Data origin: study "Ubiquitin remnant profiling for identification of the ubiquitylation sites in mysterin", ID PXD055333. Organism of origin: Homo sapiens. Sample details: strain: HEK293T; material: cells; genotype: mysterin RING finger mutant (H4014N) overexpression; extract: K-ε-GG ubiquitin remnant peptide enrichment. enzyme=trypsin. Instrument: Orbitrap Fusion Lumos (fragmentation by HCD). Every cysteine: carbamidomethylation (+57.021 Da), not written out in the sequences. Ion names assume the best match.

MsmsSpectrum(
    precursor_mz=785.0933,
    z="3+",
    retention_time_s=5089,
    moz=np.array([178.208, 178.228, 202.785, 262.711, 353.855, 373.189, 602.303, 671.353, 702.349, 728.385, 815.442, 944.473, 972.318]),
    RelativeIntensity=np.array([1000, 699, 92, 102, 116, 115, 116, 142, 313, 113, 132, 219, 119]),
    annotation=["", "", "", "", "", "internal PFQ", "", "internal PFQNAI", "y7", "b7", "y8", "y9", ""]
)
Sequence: AVPFQNAILNVK[+114.0429]ELGGADNIR (0.60); something else (0.40)
Measured neutral mass: 2352.258 Da